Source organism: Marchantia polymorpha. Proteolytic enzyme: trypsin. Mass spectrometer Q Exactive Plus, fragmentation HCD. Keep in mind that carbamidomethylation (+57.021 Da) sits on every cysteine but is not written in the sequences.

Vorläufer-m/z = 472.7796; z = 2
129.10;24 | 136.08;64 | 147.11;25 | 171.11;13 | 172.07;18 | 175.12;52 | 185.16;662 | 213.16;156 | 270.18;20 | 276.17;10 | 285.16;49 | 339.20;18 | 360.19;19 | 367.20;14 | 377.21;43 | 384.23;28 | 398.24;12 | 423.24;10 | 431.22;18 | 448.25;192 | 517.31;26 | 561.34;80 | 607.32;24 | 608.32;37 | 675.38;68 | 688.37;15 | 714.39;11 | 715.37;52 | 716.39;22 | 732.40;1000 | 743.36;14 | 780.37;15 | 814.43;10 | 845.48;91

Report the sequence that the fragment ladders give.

Neutral precursor mass: 943.545 Da, from m/z 472.7796 at charge 2+.

Here is the y series, read from the C-terminus and starting from water plus a proton (19.018):
y1 175.12: +156.10 = R
y2 276.17: +101.05 = T
y3 377.21: +101.04 = T
y4 448.25: +71.04 = A
y5 561.34: +113.09 = L/I
y6 675.38: +114.04 = N
y7 732.40: +57.02 = G
y8 845.48: +113.08 = L/I
Subtracting the last y ion from MH+: 99.07 = V

b ladder (N-terminus first), start = proton (1.007):
b2 213.16: +212.15 = tentatively L/I + V, order unknown
b3 270.18: +57.02 = G
b4 384.23: +114.05 = N

Calculated mass 943.545 Da; matched peptide VIGNIATTR. Telling L from I takes more than these masses.

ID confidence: 0.99
Fragment annotation:
y1: 175.12
y2: 276.17
y3: 377.21
y4: 448.25
y5: 561.34
y6: 675.38
y7: 732.40
y8: 845.48
y8^2+: 423.24
b2: 213.16
b3: 270.18
b4: 384.23
y3-NH3: 360.19
y4-NH3: 431.22
y7-H2O: 714.39
y7-NH3: 715.37
b4-NH3: 367.20
a2: 185.16
internal IG: 171.11
internal GN: 172.07
internal IGN: 285.16
internal IGNI: 398.24